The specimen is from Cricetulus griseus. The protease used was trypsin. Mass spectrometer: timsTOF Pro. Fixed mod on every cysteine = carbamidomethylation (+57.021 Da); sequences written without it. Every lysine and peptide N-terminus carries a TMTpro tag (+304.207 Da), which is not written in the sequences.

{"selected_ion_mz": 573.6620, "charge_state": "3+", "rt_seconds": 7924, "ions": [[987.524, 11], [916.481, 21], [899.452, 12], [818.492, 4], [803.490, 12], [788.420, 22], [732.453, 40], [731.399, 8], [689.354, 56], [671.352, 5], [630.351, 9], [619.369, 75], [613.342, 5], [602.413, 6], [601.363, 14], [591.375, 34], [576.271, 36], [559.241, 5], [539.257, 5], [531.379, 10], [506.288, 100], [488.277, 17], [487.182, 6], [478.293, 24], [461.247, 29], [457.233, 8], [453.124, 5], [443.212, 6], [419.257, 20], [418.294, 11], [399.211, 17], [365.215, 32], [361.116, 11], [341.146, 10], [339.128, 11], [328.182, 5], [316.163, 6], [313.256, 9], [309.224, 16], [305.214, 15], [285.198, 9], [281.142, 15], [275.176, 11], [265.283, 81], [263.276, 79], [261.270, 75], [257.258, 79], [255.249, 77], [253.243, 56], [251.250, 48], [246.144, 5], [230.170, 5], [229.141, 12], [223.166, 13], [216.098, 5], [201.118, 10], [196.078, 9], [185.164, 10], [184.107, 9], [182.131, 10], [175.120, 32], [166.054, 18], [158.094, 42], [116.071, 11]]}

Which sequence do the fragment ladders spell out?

Converting the precursor at m/z 573.6620 (3+) to neutral mass gives 1717.964 Da.

Reading the y ions from the C-terminus, with water plus a proton (19.018) as the start:
y1 175.120: +156.102 = R
y? 461.247: +286.127 = a stretch of undetermined residues
y? 576.271: +115.024 = D
y? 689.354: +113.083 = L/I
y? 788.420: +99.066 = V
y? 916.481: +128.061 = Q
y? 987.524: +71.043 = A
Last y -> MH+ (whole peptide): 731.45 = a stretch of undetermined residues

For the b series, read from the N-terminus and start from a proton (1.007):
b1 419.257: +418.250 = N with the terminal +304.21
b2 506.288: +87.031 = S
b3 619.369: +113.081 = L/I
b4 732.453: +113.084 = L/I
b5 803.490: +71.037 = A

From these steps alone: NSLLAQVLD[286.127]R. Any L could be I.

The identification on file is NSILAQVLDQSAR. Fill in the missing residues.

286.127 = QSA (calculated 286.128)
Its calculated mass is 1717.965 Da, and the precursor gives 1717.964.

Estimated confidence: near certain
Fragment matches: 175.120 [y(1) +R] | 461.247 [y(4) +QSA] | 576.271 [y(5) +D] | 689.354 [y(6) +L] | 788.420 [y(7) +V] | 916.481 [y(8) +Q] | 987.524 [y(9) +A] | 419.257 [b(1) +N] | 506.288 [b(2) +S] | 619.369 [b(3) +I] | 732.453 [b(4) +L] | 803.490 [b(5) +A] | 158.094 [y(1)-17] | 316.163 [y(3)-17] | 559.241 [y(5)-17] | 671.352 [y(6)-18] | 899.452 [y(8)-17] | 488.277 [b(2)-18] | 601.363 [b(3)-18] | 478.293 [a(2)] | 591.375 [a(3)] | 216.098 [internal-QS] | 305.214 [cleaved tag]